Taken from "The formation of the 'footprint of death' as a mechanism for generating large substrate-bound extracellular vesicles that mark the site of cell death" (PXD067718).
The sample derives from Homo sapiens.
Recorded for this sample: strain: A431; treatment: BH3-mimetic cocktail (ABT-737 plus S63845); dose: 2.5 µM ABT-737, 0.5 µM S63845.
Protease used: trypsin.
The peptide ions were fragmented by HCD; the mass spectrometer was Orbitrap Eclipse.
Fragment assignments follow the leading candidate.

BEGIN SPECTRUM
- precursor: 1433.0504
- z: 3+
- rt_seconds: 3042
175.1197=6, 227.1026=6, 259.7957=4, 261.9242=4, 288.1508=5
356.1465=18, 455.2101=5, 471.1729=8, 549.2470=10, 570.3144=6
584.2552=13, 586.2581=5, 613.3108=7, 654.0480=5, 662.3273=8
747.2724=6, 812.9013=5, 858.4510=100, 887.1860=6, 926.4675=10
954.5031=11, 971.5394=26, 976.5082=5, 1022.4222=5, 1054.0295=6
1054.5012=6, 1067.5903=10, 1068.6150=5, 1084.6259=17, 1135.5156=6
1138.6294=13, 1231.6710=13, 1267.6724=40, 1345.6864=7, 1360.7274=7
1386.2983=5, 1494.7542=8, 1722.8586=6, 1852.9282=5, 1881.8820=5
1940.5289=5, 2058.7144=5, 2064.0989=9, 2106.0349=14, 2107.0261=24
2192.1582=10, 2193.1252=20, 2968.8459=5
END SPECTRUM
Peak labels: 175.1197 -> y(1) +R, 549.2470 -> y(4) +NEM, 662.3273 -> y(5) +I, 858.4510 -> y(7) +PV, 971.5394 -> y(8) +L, 1084.6259 -> y(9) +L, 1231.6710 -> y(10) +F, 2106.0349 -> y(17), 288.1508 -> b(2) +MR, 613.3108 -> b(5) +PLD, 954.5031 -> b(8) +IVE, 1067.5903 -> b(9) +L, 1138.6294 -> b(10) +A, 1267.6724 -> b(11) +E, 2192.1582 -> b(19), 227.1026 -> internal-EP, 356.1465 -> internal-EPE, 471.1729 -> internal-PEED, 584.2552 -> internal-PEEVE, 2107.0261 -> y(17)+i
Putative peptide: MRPLDIVELAEPEEVEVLEPEEDFEQFLLPVINEMR
Estimated confidence: high
Could also be: n/a
Formula: C192H302N44O63S2; Mass error: +1.7 ppm; Intensity explained: 67%; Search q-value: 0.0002; Protein match: MORF4 family-associated protein 1 (MRFAP1, Q9Y605); Order not shown by the fragments: M1-R2, P3-D5, I6-E8, P12-E19, P20-Q26, P30-V31, N33-M35